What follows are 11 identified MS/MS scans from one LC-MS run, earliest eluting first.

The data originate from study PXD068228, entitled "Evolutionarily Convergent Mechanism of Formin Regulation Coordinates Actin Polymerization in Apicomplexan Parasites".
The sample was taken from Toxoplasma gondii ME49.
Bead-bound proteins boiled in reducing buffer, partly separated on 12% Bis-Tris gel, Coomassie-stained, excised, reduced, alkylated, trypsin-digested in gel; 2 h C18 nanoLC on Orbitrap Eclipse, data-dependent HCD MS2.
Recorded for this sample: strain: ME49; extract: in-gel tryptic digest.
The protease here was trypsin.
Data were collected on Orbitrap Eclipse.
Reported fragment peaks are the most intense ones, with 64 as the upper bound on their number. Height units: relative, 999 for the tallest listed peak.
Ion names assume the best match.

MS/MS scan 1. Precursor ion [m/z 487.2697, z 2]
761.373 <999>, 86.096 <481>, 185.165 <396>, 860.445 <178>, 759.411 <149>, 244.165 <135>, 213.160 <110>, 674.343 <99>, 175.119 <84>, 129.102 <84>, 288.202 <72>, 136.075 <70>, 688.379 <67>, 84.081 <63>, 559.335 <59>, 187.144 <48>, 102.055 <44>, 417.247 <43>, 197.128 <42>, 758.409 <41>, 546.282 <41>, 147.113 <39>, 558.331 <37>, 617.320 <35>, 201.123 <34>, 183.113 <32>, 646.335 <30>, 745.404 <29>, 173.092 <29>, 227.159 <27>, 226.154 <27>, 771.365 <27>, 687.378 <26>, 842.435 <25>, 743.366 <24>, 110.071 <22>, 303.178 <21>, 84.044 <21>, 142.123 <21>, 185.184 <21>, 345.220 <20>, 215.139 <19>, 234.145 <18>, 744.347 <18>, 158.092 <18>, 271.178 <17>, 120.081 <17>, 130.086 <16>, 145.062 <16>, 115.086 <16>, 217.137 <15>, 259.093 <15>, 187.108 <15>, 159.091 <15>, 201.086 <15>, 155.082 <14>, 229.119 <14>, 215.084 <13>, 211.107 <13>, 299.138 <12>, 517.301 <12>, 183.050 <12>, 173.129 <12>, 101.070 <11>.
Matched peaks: 175.119: y1 +R | 288.202: y2 +L | 417.247: y3 +E | 546.282: y4 +E | 617.320: y5 +A | 674.343: y6 +G | 761.373: y7 +S | 860.445: y8 +V | 213.160: b2 +IV | 158.092: y1-NH3 | 271.178: y2-NH3 | 743.366: y7-H2O | 744.347: y7-NH3 | 842.435: y8-H2O | 185.165: a2 | 145.062: SG internal | 173.092: AE-CO internal | 187.108: VS internal | 201.086: AE internal | 259.093: EE internal | 84.044: E-H2O immonium | 86.096: L/I immonium | 102.055: E immonium
Best candidate: IVSGAEELR (prob. 99%)
PTMs: none
Taxon: Toxoplasma gondii
Residues the ladder does not order: none

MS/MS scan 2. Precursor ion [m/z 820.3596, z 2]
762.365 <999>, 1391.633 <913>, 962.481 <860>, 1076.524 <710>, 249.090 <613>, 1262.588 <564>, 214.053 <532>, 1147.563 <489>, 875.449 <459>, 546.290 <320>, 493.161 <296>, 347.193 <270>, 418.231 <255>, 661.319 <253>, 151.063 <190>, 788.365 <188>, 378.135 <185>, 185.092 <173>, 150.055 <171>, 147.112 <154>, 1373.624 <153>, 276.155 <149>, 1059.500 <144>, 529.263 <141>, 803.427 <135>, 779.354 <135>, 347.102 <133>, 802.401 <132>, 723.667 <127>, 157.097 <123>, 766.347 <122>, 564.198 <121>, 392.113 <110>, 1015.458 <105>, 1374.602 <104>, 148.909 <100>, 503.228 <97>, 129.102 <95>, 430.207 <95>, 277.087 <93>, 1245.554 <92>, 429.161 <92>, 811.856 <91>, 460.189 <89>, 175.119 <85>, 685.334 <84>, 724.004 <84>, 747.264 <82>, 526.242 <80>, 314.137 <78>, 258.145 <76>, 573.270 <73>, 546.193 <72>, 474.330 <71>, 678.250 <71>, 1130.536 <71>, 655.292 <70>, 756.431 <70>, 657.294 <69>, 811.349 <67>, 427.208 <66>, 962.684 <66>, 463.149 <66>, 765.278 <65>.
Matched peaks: 147.112: y1 +K | 276.155: y2 +E | 347.193: y3 +A | 418.231: y4 +A | 546.290: y5 +Q | 661.319: y6 +D | 762.365: y7 +T | 875.449: y8 +I | 962.481: y9 +S | 1076.524: y10 +N | 1147.563: y11 +A | 1262.588: y12 +D | 1391.633: y13 +E | 249.090: b2 +TM[+15.9949] | 378.135: b3 +E | 493.161: b4 +D | 564.198: b5 +A | 765.278: b7 +NS | 129.102: y1-H2O | 258.145: y2-H2O | 529.263: y5-NH3 | 1059.500: y10-NH3 | 1130.536: y11-NH3 | 1245.554: y12-NH3 | 1373.624: y13-H2O | 1374.602: y13-NH3 | 185.092: b2-CH4SO | 314.137: b3-CH4SO | 429.161: b4-CH4SO | 546.193: b5-H2O | 747.264: b7-H2O | 788.365: p-CH4SO++ | 811.349: p-H2O++ | 811.856: p-NH3++ | 277.087: M[+15.9949]E internal | 392.113: M[+15.9949]ED internal | 463.149: M[+15.9949]EDA internal
Best candidate: TM[+15.9949]EDANSITDQAAEK (prob. 99%)
PTMs: oxidation on M2
Taxon: Toxoplasma gondii
Residues the ladder does not order: T1-M2

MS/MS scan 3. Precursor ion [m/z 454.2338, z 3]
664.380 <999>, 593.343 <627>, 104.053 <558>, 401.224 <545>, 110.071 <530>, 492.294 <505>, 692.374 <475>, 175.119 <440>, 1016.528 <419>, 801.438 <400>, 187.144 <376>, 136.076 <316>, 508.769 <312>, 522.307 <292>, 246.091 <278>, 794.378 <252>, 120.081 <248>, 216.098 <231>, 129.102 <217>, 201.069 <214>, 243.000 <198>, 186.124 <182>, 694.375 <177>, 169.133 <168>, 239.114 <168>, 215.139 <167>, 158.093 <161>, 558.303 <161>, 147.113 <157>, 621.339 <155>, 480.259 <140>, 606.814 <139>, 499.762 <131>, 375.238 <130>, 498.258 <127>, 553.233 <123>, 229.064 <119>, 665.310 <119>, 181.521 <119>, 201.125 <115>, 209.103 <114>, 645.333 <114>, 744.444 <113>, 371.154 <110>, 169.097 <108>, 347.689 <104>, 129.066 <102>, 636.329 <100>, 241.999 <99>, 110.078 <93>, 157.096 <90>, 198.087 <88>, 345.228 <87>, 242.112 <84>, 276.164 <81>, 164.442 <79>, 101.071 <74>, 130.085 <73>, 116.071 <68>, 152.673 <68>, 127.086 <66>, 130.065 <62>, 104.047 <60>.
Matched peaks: 175.119: y1 +R | 276.164: y2 +T | 375.238: y3 +V | 522.307: y4 +F | 593.343: y5 +A | 664.380: y6 +A | 801.438: y7 +H | 401.224: y7++ | 480.259: y9++ +GT | 1016.528: y10 +G | 508.769: y10++ | 558.303: y11++ +V | 246.091: b2 +MN | 158.093: y1-NH3 | 499.762: y10-H2O++ | 606.814: y12-NH3++ | 229.064: b2-NH3 | 198.087: GGT-H2O internal | 201.125: VT internal | 209.103: HA internal | 216.098: GGT internal | 239.114: TH internal | 104.053: M immonium | 110.071: H immonium | 120.081: F immonium
Best candidate: MNVGGTHAAFVTR (prob. 99%)
PTMs: none
Taxon: Toxoplasma gondii
Residues the ladder does not order: M1-N2, G5-T6

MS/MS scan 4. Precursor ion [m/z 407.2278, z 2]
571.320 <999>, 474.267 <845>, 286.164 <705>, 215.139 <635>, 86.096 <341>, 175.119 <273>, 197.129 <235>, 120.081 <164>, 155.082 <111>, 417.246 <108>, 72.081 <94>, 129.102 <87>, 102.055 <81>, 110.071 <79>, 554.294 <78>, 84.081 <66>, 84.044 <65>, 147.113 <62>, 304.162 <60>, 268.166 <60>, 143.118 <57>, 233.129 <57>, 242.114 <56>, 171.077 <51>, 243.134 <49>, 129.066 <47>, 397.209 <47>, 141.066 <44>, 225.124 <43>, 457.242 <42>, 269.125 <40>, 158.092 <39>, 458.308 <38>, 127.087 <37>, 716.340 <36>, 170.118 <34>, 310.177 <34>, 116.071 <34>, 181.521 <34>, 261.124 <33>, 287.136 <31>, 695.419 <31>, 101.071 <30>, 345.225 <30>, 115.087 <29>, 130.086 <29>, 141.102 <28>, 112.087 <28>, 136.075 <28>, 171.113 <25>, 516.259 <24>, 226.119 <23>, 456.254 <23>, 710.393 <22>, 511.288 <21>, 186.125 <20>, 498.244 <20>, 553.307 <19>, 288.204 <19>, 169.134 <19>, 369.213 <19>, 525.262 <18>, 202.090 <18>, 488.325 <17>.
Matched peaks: 175.119: y1 +R | 304.162: y2 +E | 417.246: y3 +L | 474.267: y4 +G | 571.320: y5 +P | 286.164: y5++ | 243.134: b2 +EL | 397.209: b4 +PG | 158.092: y1-NH3 | 287.136: y2-NH3 | 456.254: y4-H2O | 457.242: y4-NH3 | 553.307: y5-H2O | 554.294: y5-NH3 | 225.124: b2-H2O | 102.055: a1 | 215.139: a2 | 369.213: a4 | 127.087: PG-CO internal | 143.118: GL-CO internal | 155.082: PG internal | 171.113: GL internal | 268.166: LPG internal | 84.044: E-H2O immonium | 86.096: L/I immonium | 112.087: R-NH3 immonium
Best candidate: ELPGLER (prob. 99%)
PTMs: none
Taxon: Toxoplasma gondii
Residues the ladder does not order: E1-L2

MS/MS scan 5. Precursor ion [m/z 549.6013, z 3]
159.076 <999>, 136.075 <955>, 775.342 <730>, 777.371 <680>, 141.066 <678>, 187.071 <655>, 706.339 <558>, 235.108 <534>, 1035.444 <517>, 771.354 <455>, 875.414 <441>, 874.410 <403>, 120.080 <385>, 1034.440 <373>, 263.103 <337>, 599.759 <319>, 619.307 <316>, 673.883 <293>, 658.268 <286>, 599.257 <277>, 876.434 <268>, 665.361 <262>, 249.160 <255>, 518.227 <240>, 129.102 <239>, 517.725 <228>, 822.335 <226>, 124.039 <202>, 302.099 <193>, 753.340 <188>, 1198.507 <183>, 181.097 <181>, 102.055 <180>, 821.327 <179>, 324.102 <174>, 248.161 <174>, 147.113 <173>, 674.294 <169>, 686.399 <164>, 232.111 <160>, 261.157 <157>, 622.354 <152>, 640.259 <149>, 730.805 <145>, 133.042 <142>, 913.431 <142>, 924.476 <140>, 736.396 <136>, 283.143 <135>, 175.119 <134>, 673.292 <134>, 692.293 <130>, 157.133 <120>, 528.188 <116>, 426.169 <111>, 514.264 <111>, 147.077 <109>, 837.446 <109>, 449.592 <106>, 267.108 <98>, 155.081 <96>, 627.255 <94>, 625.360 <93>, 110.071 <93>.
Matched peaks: 147.113: y1 +K | 261.157: y3 +GG | 619.307: y7 | 706.339: y8 +S | 777.371: y9 +A | 876.434: y10 +V | 658.268: b7 | 771.354: b8 +L | 129.102: y1-H2O | 640.259: b7-H2O | 753.340: b8-H2O | 102.055: a1
Best candidate: EATSDPGLVASAGTEGGK (prob. 90%)
PTMs: none
Taxon: Toxoplasma gondii
Residues the ladder does not order: E1-G7, A12-E15

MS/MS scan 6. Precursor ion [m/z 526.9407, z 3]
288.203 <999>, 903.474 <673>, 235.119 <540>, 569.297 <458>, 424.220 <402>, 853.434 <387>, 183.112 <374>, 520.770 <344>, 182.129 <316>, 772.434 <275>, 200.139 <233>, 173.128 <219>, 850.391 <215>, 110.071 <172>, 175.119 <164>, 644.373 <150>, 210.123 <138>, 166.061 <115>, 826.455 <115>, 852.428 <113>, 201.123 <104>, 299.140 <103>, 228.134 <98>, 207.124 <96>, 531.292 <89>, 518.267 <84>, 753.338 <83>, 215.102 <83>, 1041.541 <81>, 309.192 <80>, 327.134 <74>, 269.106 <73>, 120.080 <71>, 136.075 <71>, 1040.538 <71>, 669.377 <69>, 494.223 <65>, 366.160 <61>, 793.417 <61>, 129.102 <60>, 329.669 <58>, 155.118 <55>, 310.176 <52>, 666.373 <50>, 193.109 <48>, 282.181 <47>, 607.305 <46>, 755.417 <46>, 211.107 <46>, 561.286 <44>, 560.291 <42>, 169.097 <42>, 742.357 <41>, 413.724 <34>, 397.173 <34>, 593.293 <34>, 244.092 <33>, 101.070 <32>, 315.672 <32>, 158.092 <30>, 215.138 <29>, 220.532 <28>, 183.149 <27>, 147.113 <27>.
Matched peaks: 175.119: y1 +R | 288.203: y2 +I | 531.292: y4 +QD | 644.373: y5 +L | 772.434: y6 +Q | 903.474: y7 +M | 1040.538: y8 +H | 520.770: y8++ | 569.297: y9++ +P | 228.134: b2 +QV | 158.092: y1-NH3 | 560.291: y9-H2O++ | 210.123: b2-H2O | 211.107: b2-NH3 | 309.192: b3-H2O | 310.176: b3-NH3 | 424.220: b4-H2O | 329.669: b6-H2O++ | 101.070: a1 | 200.139: a2 | 207.124: PH-CO internal | 215.102: VD internal | 235.119: PH internal | 244.092: QD internal | 269.106: HM internal | 366.160: PHM internal | 607.305: PHMQL internal | 110.071: H immonium | 1041.541: y8 isotope
Best candidate: QVVDPHMQLQDIR (prob. 99%)
PTMs: none
Taxon: Toxoplasma gondii
Residues the ladder does not order: Q1-V2, V3-D4, Q10-D11

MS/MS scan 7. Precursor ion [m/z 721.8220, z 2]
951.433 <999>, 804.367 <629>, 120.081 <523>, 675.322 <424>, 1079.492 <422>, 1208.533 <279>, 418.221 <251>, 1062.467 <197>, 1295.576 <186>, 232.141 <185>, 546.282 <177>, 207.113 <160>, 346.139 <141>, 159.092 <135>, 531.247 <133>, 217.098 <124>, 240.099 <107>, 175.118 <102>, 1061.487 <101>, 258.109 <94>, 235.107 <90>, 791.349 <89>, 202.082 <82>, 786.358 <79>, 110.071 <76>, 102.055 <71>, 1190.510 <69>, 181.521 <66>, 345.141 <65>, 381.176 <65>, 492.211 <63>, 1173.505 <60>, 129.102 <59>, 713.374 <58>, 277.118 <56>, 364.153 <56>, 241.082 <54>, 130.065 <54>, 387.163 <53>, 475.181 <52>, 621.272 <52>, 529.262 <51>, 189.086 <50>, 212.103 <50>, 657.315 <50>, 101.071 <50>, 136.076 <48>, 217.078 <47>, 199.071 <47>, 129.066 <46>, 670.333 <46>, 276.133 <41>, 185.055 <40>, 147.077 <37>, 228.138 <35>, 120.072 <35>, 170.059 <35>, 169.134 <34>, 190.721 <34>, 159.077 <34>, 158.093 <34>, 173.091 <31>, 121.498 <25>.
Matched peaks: 175.118: y1 +R | 232.141: y2 +G | 418.221: y3 +W | 546.282: y4 +Q | 675.322: y5 +E | 804.367: y6 +E | 951.433: y7 +F | 1079.492: y8 +Q | 1208.533: y9 +E | 1295.576: y10 +S | 235.107: b2 +FS | 364.153: b3 +E | 492.211: b4 +Q | 158.093: y1-NH3 | 657.315: y5-H2O | 786.358: y6-H2O | 1061.487: y8-H2O | 1062.467: y8-NH3 | 531.247: y8-H2O++ | 217.098: b2-H2O | 346.139: b3-H2O | 475.181: b4-NH3 | 621.272: b5-H2O | 207.113: a2 | 240.099: EQ-H2O internal | 258.109: EQ internal | 276.133: QF internal | 277.118: FE internal | 345.141: SEQ internal | 101.071: Q immonium | 102.055: E immonium | 120.081: F immonium | 159.092: W immonium
Best candidate: FSEQFEEQWGR (prob. 99%)
PTMs: none
Taxon: Toxoplasma gondii
Residues the ladder does not order: none

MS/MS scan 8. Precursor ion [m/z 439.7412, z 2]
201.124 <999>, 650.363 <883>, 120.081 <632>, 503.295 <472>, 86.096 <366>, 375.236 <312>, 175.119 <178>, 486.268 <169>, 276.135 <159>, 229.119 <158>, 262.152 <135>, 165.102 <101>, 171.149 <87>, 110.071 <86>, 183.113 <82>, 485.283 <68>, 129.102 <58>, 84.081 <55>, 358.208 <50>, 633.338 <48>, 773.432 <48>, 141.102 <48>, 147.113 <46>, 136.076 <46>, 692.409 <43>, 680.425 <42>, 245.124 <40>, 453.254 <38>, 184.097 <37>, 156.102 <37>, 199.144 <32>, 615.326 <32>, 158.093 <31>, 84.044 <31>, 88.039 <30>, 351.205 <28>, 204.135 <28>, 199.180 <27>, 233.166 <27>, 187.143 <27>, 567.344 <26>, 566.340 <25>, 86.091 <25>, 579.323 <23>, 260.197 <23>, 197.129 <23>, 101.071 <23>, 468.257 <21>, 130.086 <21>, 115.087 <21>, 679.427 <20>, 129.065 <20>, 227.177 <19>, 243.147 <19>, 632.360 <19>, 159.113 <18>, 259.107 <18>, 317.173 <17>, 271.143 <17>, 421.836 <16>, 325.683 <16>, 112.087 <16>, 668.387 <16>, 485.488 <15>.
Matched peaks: 175.119: y1 +R | 262.152: y2 +S | 375.236: y3 +L | 503.295: y4 +Q | 650.363: y5 +F | 325.683: y5++ | 229.119: b2 +DL | 158.093: y1-NH3 | 245.124: y2-NH3 | 358.208: y3-NH3 | 485.283: y4-H2O | 486.268: y4-NH3 | 243.147: y4-H2O++ | 633.338: y5-NH3 | 317.173: y5-NH3++ | 88.039: a1 | 201.124: a2 | 276.135: FQ internal | 84.044: Q-NH3 immonium | 86.096: L/I immonium | 101.071: Q immonium | 112.087: R-NH3 immonium | 120.081: F immonium
Best candidate: DLFQLSR (prob. 99%)
PTMs: none
Taxon: Toxoplasma gondii
Residues the ladder does not order: D1-L2

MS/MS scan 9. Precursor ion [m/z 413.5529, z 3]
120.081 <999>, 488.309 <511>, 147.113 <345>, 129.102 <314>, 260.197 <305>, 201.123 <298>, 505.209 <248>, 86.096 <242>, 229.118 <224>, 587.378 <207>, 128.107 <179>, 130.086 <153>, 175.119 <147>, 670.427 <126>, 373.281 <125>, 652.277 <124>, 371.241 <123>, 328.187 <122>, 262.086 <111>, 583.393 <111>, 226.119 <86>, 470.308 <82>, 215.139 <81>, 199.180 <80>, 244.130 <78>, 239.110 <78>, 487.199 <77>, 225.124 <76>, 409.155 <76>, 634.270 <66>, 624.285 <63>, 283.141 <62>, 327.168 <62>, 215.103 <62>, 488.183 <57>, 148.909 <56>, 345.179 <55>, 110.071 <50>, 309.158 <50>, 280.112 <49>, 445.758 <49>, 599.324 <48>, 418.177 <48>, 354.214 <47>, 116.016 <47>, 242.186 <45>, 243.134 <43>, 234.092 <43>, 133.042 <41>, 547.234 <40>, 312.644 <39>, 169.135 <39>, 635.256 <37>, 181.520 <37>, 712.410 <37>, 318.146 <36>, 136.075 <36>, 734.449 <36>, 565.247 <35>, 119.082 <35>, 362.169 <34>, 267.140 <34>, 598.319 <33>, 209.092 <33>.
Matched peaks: 147.113: y1 +K | 260.197: y2 +L | 373.281: y3 +L | 488.309: y4 +D | 587.378: y5 +V | 734.449: y6 +F | 244.130: b2 +DK | 345.179: b3 +T | 505.209: b4 +C[+57.0215] | 652.277: b5 +F | 129.102: y1-H2O | 130.086: y1-NH3 | 242.186: y2-H2O | 226.119: b2-H2O | 327.168: b3-H2O | 487.199: b4-H2O | 488.183: b4-NH3 | 634.270: b5-H2O | 635.256: b5-NH3 | 624.285: a5 | 201.123: DL-CO internal | 215.103: VD internal | 229.118: DL internal | 234.092: TC[+57.0215]-CO internal | 262.086: TC[+57.0215] internal | 328.187: VDL internal | 362.169: FVD internal | 409.155: TC[+57.0215]F internal | 86.096: L/I immonium | 120.081: F immonium | 133.042: C(cam) immonium
Best candidate: DKTC[+57.0215]FVDLLK (prob. 99%)
PTMs: carbamidomethylation on C4
Taxon: Toxoplasma gondii
Residues the ladder does not order: D1-K2

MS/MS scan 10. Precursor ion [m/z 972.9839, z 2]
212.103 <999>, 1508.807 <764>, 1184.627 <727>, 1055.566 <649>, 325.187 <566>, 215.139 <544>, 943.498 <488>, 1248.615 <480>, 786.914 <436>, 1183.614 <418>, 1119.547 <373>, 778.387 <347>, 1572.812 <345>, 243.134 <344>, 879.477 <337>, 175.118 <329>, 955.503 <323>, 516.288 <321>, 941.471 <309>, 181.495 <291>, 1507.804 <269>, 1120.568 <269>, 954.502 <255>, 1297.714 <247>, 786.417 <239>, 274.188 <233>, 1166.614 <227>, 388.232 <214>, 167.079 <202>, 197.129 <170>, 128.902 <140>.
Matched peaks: 175.118: y1 +R | 274.188: y2 +V | 388.232: y3 +N | 516.288: y4 +Q | 1119.547: y9 | 786.417: y13++ | 243.134: b2 +EL | 1055.566: y9-CH4SO | 1183.614: y10-CH4SO | 1507.804: y13-CH4SO | 215.139: a2 | 325.187: PNL internal | 786.914: y13++ isotope
Best candidate: ELMPNLQTM[+15.9949]QNLQNVR (prob. 90%)
PTMs: oxidation on M9
Taxon: Toxoplasma gondii
Residues the ladder does not order: E1-L2, P4-Q7, T8-L12

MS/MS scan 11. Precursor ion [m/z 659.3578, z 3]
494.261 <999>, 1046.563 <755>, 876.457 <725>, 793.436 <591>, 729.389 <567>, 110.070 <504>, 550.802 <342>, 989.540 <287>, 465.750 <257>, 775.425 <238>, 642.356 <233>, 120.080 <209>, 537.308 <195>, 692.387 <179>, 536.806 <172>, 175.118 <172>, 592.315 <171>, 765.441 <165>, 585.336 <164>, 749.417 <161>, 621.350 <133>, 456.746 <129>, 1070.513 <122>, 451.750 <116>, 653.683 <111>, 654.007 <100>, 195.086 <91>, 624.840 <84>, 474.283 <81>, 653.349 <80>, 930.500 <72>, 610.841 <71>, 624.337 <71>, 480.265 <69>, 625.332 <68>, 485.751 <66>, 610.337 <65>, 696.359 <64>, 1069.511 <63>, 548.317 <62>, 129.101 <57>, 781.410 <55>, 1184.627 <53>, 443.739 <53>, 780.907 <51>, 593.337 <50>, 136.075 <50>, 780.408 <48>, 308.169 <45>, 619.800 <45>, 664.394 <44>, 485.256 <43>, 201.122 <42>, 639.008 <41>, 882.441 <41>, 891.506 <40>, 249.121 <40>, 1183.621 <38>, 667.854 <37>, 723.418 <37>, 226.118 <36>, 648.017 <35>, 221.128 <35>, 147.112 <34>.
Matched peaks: 175.118: y1 +R | 585.336: y5 | 642.356: y6 +G | 729.389: y7 +S | 876.457: y8 +F | 989.540: y9 +L | 1046.563: y10 +G | 1183.621: y11 +H | 592.315: y11++ | 474.283: b4 | 621.350: b5 +F | 692.387: b6 +A | 793.436: b7 +T | 930.500: b8 +H | 465.750: b8++ | 494.261: b9++ +G | 550.802: b10++ +L | 624.337: b11++ +F | 667.854: b12++ +S | 696.359: b13++ +G | 780.408: b15++ +PA | 625.332: y6-NH3 | 120.080: b2-NH3++ | 775.425: b7-H2O | 456.746: b8-H2O++ | 485.256: b9-H2O++ | 485.751: b9-NH3++ | 664.394: a6 | 765.441: a7 | 653.349: p-H2O+++ | 653.683: p-NH3+++ | 195.086: HG internal | 226.118: GPA internal | 308.169: HGL internal | 110.070: H immonium | 624.840: b11++ isotope | 780.907: b15++ isotope | 781.410: b15++ 2nd isotope | 1184.627: y11 isotope
Best candidate: RVFAFATHGLFSGPAIER (prob. 99%)
PTMs: none
Taxon: Toxoplasma gondii
Residues the ladder does not order: R1-A4, P14-A15, I16-E17